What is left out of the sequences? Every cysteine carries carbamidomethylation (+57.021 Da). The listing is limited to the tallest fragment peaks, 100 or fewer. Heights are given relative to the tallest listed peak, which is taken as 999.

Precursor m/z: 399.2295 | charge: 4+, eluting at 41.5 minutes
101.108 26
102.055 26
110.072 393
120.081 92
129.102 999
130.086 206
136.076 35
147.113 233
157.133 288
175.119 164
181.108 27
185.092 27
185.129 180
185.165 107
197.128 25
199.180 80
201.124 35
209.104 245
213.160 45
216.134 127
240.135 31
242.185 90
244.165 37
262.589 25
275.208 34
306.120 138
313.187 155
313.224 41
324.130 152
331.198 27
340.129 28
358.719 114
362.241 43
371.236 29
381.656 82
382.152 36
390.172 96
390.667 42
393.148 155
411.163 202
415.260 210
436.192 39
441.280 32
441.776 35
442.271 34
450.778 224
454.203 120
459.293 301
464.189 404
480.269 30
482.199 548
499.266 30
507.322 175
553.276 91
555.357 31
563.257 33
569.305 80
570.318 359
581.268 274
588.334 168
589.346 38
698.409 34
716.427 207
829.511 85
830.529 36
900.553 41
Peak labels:
y1-H2O	129.102
b5	482.199
b5-H2O	464.189
imm. H	110.072
y5-H2O	570.318
y4	459.293
LA-CO internal	157.133
b6	581.268
b2	209.104
y1	147.113
y8++	450.778
y7++	415.260
y6	716.427
y1-NH3	130.086
b4	411.163
LA internal	185.129
y9++	507.322
y5	588.334
b4-H2O	393.148
PSK internal	313.187
b3	324.130
b3-H2O	306.120
SK internal	216.134
a5	454.203
y6++	358.719
VL-CO internal	185.165
a6	553.276
LK internal	242.185
y7	829.511
VL internal	213.160
y3	362.241
y8	900.553
ALK internal	313.224
y8-H2O++	441.776
y2	275.208
y4-NH3	442.271
b6-H2O	563.257
y4-H2O	441.280
a2	181.108
PS internal	185.092
imm. K	101.108
imm. E	102.055
Putative IDs: {"HADSAVLALKEPSKK": "99%"}
Chemical formula: C70H120N20O22; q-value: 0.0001; Observed mass: 1592.889 Da; Order not fixed by the main ion series: H1-A2

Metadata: Proteins were subjected to digestion with trypsin. Spectrometer: Q Exactive.